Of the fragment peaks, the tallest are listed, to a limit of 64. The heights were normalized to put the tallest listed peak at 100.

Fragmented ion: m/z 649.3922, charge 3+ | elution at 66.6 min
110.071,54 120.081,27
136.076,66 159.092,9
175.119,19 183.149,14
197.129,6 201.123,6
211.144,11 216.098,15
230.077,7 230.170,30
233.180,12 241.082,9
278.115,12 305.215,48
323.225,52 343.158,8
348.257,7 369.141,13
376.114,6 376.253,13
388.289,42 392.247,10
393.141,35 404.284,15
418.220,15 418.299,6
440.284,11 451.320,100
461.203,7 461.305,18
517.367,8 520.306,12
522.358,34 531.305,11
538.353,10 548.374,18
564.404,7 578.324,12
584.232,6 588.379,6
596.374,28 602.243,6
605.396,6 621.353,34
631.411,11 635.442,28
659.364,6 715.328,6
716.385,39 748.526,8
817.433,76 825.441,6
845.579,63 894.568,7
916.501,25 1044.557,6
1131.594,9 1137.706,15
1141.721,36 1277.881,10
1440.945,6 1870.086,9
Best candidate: YNDIYK(tmtpro)PLLAK(tmtpro)
How sure: 0.99
Also possible: none in contention
PTMs: a TMTpro tag on K6 and a TMTpro tag on K11; Precursor error: +0.7 ppm; Bonds covered: 9 of 10; Observed mass: 1945.155 Da; Order taken from the database: Y1-N2
Ion assignments:
136.08,immonium Y
278.12,b_2
305.22,tag ion
376.11,b_3-NH3
393.14,b_3
451.32,y_1
522.36,y_2
635.44,y_3
748.53,y_4
845.58,y_5
1277.88,y_6
1440.95,y_7

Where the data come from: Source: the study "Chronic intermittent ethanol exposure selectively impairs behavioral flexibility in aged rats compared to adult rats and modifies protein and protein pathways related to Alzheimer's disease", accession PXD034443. The sample is from Rattus norvegicus. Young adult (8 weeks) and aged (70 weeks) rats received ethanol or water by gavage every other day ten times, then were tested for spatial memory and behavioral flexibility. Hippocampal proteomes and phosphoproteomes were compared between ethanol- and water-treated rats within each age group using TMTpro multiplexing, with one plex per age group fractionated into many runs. The peptides come from proteins digested with trypsin. MS used: Q Exactive HF.